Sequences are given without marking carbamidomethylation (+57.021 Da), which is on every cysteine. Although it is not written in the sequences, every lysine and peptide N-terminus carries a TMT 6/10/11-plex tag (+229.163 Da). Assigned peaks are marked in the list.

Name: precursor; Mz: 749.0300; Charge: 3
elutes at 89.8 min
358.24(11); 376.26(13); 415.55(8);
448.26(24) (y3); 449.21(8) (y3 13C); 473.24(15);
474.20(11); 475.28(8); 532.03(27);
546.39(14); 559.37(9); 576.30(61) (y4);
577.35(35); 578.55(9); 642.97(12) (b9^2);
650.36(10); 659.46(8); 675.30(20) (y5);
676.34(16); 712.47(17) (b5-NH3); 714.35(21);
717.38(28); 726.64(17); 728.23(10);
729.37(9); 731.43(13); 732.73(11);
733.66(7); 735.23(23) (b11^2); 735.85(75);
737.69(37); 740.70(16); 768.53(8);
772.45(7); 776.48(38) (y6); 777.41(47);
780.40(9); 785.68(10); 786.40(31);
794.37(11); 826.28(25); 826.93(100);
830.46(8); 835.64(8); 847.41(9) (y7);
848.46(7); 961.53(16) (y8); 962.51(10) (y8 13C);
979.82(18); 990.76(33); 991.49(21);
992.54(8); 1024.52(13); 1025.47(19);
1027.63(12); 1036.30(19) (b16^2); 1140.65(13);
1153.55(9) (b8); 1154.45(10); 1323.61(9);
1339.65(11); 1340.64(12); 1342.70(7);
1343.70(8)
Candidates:
1. TNLGNTCYMNATVQCIR - 99%
Mods: only the fixed ones
Formula: C89[13C]4H154N27[15N]O30S3
Monoisotopic mass: 2244.0652 Da
Error: +1.3 ppm
Backbone bonds with an ion: 8 of 16
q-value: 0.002
Protein: Ubiquitin carboxyl-terminal hydrolase 14 (USP14, P54578)
Location: 108-124
Specificity: one end was not made by the enzyme

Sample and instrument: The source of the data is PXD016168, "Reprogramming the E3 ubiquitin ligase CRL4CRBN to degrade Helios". The sample is from Homo sapiens. Conditions of this sample: run type: fraction series; strain: Jurkat; material: cells; health: T-cell acute lymphoblastic leukemia cell line; time: 4 hours; tmt channels: vehicle (DMSO) x3, ALV1 1 µM, ALV2 1 µM; fraction: 2. Digested with trypsin. Instrument = Orbitrap Fusion Lumos; fragmentation = CID. Fragment masses are of low resolution, good to about 0.5 m/z.